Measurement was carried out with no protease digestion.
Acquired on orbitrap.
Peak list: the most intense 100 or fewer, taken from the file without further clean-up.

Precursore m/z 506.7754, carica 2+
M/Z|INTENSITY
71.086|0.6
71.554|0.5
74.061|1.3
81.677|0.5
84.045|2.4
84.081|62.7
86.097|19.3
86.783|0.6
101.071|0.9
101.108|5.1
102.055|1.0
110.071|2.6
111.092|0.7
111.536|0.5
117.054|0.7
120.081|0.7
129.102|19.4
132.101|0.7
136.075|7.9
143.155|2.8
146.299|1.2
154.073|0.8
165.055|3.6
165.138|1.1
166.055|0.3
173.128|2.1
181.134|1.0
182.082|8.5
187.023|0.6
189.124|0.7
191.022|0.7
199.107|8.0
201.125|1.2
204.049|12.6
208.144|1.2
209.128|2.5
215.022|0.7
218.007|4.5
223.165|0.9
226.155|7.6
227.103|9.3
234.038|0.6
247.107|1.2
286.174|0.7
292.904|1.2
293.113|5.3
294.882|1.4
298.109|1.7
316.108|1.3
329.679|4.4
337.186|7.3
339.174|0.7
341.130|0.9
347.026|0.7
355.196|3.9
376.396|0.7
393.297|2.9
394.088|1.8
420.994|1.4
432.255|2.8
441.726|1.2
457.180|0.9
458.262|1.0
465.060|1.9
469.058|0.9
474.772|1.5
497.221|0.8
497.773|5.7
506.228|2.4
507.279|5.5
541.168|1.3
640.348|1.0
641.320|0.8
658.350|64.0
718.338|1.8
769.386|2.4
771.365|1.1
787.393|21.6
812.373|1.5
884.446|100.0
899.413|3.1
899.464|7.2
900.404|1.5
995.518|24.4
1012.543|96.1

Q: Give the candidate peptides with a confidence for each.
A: KPEPERSGL
Confidence in the match: firm

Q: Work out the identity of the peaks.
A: 884.446 y8; 1012.543 precursor; 658.350 y6; 84.081 imm(K-NH3); 787.393 y7; 86.097 imm(L/I); 227.103 internal PE; 199.107 internal PE-CO; 226.155 b2; 337.186 b3-H2O; 497.773 precursor-H2O(2+); 101.108 a1; 329.679 y6(2+); 355.196 b3; 432.255 y4; 209.128 b2-NH3; 84.045 imm(E-H2O); 769.386 y7-H2O; 208.144 b2-H2O; 102.055 imm(E); 641.320 y6-NH3; 189.124 y2; 132.101 y1

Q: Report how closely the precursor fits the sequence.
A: m/z calculated: 506.7747. Resulting error: +1.3 ppm.

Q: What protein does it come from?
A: Pre-mRNA-processing factor 40 homolog B (PRPF40B, Q6NWY9), residues 263 to 271.

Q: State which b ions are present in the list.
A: b2 and b3.